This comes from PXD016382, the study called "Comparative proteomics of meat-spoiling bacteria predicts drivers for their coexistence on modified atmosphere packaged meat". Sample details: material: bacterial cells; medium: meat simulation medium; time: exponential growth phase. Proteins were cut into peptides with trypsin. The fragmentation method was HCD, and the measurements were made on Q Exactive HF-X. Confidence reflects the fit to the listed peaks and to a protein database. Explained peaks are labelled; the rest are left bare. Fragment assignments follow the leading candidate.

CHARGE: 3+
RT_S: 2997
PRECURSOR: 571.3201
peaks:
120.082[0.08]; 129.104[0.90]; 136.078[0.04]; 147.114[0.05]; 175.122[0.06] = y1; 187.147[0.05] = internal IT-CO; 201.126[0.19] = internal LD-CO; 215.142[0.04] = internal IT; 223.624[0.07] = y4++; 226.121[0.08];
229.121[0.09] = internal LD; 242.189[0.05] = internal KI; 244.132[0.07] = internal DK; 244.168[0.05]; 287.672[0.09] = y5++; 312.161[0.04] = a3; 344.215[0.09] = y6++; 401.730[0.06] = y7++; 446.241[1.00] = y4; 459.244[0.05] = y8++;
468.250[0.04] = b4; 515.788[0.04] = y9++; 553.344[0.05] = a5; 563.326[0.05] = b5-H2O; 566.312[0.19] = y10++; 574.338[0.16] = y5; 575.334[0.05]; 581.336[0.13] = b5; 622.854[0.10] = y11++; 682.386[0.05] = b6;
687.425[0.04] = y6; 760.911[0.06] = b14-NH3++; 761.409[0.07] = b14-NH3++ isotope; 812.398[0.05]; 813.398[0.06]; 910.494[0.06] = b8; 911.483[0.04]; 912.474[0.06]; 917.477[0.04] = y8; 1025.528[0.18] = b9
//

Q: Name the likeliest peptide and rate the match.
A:
  (-17.03)-QLDKITLDDIKPSSR (0.99)

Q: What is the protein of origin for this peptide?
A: ATP-binding cassette domain-containing protein (KII88_06350, A0AB35G047, Leuconostoc gelidum), residues 288 to 302; the same sequence is also encoded elsewhere (other genes: 1).

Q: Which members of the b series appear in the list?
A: b4, b5, b6, b8 and b9.

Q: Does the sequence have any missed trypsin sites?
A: Missed cleavages: 1; C-terminal to K4.